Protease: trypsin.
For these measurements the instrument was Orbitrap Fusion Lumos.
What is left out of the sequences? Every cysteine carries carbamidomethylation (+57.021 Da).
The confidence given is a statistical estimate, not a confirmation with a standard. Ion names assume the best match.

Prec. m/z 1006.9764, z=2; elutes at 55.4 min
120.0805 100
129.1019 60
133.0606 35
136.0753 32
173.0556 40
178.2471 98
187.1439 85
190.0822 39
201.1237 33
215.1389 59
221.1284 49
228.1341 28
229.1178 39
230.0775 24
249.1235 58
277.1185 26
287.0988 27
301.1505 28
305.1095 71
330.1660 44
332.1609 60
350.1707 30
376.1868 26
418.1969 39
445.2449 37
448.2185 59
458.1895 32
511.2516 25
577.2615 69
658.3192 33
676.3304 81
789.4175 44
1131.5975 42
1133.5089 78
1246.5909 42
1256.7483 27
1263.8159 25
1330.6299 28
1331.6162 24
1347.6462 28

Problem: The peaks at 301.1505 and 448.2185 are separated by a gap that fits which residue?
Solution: The gap equals 147.0680 and corresponds to phenylalanine (F), which has a residue mass of 147.0684.

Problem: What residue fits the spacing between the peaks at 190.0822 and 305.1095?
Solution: The peaks are 115.0273 apart, matching aspartate (D) with residue mass 115.0269.

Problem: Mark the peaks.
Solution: 120.0805 is imm(F), 133.0606 is y(1)+, 173.0556 is b(2)+, 187.1439 is IT-CO internal, 190.0822 is y(2)+, 201.1237 is EV-CO internal, 215.1389 is IT internal, 221.1284 is TF-CO internal, 228.1341 is LN internal, 229.1178 is EV internal, 230.0775 is ND internal, 249.1235 is TF internal, 277.1185 is FE internal, 287.0988 is y(3)-H2O+, 301.1505 is b(3)+, 305.1095 is y(3)+, 330.1660 is DIT internal, 332.1609 is TFT-H2O internal, 350.1707 is TFT internal, 376.1868 is FEV internal, 418.1969 is y(4)+, 448.2185 is b(4)+, 458.1895 is LNDD internal, 577.2615 is b(5)+, 658.3192 is b(6)-H2O+, 676.3304 is b(6)+, 789.4175 is b(7)+, 1133.5089 is b(10)+, 1246.5909 is b(11)+, 1347.6462 is b(12)+

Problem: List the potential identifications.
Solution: DGKFEVLNDDITFTIDGN
Estimated confidence: 99%
Lower-ranked matches: none close

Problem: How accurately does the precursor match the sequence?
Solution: The mass error is +0.4 ppm, as the calculated m/z is 1006.9760.